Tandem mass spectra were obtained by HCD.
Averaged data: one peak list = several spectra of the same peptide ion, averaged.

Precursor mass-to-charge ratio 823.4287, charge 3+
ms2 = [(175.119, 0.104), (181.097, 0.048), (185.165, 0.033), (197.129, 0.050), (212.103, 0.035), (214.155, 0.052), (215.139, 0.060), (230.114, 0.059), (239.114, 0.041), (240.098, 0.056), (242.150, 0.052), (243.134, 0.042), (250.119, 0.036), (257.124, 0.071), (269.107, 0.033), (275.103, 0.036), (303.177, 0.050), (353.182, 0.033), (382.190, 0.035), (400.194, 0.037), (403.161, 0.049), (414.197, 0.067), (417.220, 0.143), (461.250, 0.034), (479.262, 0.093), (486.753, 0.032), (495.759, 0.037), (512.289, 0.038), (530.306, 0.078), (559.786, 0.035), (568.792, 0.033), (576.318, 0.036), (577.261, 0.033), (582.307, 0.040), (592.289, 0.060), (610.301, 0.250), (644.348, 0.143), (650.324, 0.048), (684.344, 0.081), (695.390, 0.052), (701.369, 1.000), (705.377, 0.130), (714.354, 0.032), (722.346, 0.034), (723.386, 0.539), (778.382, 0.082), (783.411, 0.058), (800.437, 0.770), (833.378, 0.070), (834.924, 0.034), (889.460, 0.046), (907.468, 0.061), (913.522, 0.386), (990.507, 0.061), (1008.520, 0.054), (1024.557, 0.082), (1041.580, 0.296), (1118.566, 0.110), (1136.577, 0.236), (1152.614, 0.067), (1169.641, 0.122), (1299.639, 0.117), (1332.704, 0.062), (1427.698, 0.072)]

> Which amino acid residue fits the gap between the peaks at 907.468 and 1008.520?
Observed difference: 101.052. Matching residue: threonine (T). Residue mass: 101.048.

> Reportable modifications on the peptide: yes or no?
Modifications to report: none.

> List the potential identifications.
ELVHMLPSTQYQQLVGNLNQR [confident, 99%]

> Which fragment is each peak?
175.119 y(1) | 212.103 int(TQ-H2O) | 214.155 int(QL-CO) | 215.139 a(2) | 230.114 int(TQ) | 242.150 int(QL) | 243.134 b(2) | 257.124 int(QQ) | 269.107 int(HM) | 303.177 y(2) | 382.190 int(HML) | 400.194 y(3)-NH3 | 414.197 int(PSTQ) | 417.220 y(3) | 461.250 b(4)-H2O | 479.262 b(4) | 495.759 b(9)-H2O²⁺ | 512.289 y(4)-H2O | 530.306 y(4) | 559.786 b(10)-H2O²⁺ | 568.792 b(10)²⁺ | 577.261 int(PSTQY) | 582.307 a(5) | 592.289 b(5)-H2O | 610.301 b(5) | 644.348 y(5) | 650.324 b(11)²⁺ | 684.344 y(6)-NH3 | 695.390 a(6) | 701.369 y(6) | 705.377 b(6)-H2O | 714.354 b(12)²⁺ | 723.386 b(6) | 778.382 b(13)²⁺ | 783.411 y(7)-NH3 | 800.437 y(7) | 834.924 b(14)²⁺ | 889.460 b(8)-H2O | 907.468 b(8) | 913.522 y(8) | 990.507 b(9)-H2O | 1008.520 b(9) | 1024.557 y(9)-NH3 | 1041.580 y(9) | 1118.566 b(10)-H2O | 1136.577 b(10) | 1152.614 y(10)-NH3 | 1169.641 y(10) | 1299.639 b(11) | 1332.704 y(11) | 1427.698 b(12)